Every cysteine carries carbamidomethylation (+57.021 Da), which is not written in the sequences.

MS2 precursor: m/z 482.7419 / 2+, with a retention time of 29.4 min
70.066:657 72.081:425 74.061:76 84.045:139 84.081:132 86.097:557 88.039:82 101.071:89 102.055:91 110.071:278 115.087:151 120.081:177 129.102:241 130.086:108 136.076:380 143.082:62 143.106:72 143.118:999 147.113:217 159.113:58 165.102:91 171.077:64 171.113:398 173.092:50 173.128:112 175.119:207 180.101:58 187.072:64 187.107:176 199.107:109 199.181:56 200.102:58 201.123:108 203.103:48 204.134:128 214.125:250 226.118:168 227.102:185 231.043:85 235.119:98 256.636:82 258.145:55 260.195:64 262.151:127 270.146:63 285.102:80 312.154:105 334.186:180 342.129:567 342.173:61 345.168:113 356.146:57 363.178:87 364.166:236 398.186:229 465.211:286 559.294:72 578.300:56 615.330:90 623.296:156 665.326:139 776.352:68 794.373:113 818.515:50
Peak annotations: y1 (147.113), y2 (204.134), y3 (364.166), y4 (465.211), y5 (578.300), y6 (665.326), y7 (794.373), b2 (171.113), y1-H2O (129.102), y1-NH3 (130.086), y2-NH3 (187.107), y7-H2O (776.352), a2 (143.118), imm. V (72.081), imm. T (74.061), imm. E-H2O (84.045), imm. K-NH3 (84.081), imm. L/I (86.097), imm. E (102.055)
Ranking:
#1 AVESLTCGK, probability 99%
Chemical formula: C39H69N11O15S
Mass error: -0.3 ppm
Explained intensity: 43%
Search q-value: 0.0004
Protein match: Tudor domain-containing protein 7 (Tdrd7, Q8K1H1)
Location: 582-590
Observed mass: 963.469 Da

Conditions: The study's record names Bos taurus and Mus musculus. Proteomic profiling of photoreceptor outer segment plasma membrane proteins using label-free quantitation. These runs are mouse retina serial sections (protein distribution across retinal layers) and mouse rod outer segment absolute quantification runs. The sample: material: retina serial section; section number: 2. Digestion protease: trypsin. Which instrument and fragmentation? Q Exactive HF and HCD.